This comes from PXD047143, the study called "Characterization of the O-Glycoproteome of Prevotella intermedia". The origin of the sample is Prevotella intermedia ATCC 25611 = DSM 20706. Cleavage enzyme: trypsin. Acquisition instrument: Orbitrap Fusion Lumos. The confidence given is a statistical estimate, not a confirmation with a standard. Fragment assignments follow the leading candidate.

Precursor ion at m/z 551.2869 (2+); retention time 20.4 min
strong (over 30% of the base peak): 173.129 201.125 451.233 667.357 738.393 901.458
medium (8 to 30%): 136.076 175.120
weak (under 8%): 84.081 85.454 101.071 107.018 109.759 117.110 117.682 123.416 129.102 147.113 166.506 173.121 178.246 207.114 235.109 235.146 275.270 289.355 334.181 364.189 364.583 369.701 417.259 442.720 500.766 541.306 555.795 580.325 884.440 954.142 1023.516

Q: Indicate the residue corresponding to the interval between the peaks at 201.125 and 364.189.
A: It works out to 163.064, which fits tyrosine (Y) (residue mass 163.063).

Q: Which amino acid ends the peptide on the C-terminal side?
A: R, arginine.

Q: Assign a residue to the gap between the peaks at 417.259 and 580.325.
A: The peaks are 163.066 apart, matching tyrosine (Y) with residue mass 163.063.

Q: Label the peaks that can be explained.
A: 175.120 [y1], 417.259 [y3], 580.325 [y4], 667.357 [y5], 334.181 [y5++], 738.393 [y6], 369.701 [y6++], 901.458 [y7], 451.233 [y7++], 500.766 [y8++], 201.125 [b2], 364.189 [b3], 884.440 [y7-NH3], 442.720 [y7-NH3++], 173.129 [a2], 207.114 [int. YA-CO], 235.109 [int. YA], 84.081 [K-NH3 immonium], 136.076 [Y immonium]

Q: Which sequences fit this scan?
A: TVYASYNKR [99%]

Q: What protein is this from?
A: Por secretion system protein (CLI71_08115, A0A2A6EF27), residues 752 to 760 (shared; other genes: 7).

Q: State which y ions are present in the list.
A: y1, y3, y4, y5, y6, y7 and y8.